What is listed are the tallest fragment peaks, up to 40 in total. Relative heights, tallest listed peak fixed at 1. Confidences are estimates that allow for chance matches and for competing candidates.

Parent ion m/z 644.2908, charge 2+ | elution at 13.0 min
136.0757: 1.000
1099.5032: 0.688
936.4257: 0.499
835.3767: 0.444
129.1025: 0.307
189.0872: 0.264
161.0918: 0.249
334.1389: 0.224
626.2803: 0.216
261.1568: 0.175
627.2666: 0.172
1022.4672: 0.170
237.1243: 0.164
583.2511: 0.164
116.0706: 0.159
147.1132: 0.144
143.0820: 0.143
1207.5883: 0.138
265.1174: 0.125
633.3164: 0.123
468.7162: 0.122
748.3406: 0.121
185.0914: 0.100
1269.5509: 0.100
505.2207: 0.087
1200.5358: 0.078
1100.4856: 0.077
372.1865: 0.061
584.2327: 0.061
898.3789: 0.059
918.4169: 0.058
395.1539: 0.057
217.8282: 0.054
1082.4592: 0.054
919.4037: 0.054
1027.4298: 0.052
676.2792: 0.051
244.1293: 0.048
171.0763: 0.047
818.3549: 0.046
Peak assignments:
  147.1132 y1 +K
  261.1568 y2 +N
  505.2207 y4 +DE
  633.3164 y5 +K
  748.3406 y6 +D
  835.3767 y7 +S
  936.4257 y8 +T
  468.7162 y8++
  1099.5032 y9 +Y
  1200.5358 y10 +T
  189.0872 b2 +ST
  898.3789 b8
  1027.4298 b9 +E
  129.1025 y1-H2O
  244.1293 y2-NH3
  372.1865 y3-H2O
  818.3549 y7-NH3
  918.4169 y8-H2O
  919.4037 y8-NH3
  1082.4592 y9-NH3
  171.0763 b2-H2O
  334.1389 b3-H2O
  161.0918 a2
  237.1243 internal TY-CO
  265.1174 internal TY
  136.0757 Imm-Y
Potential peptides:
- STYTSDKDENK | confident
Theoretical neutral mass: 1286.5626 Da
Precursor mass error: +3.4 ppm
Backbone bonds with an ion: 10 of 10
Protein match: Zinc finger CCCH domain-containing protein 15 (ZC3H15, Q8WU90)
Protein positions: 356-366
Protein's organism: Homo sapiens
Residues whose order the peaks leave open: none

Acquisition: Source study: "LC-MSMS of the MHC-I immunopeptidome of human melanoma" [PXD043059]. Sample organism: Homo sapiens. Recorded for this sample: extract: MHC class I immunoprecipitated peptides. The peptides were not produced by a protease digestion step. For these measurements the instrument was orbitrap.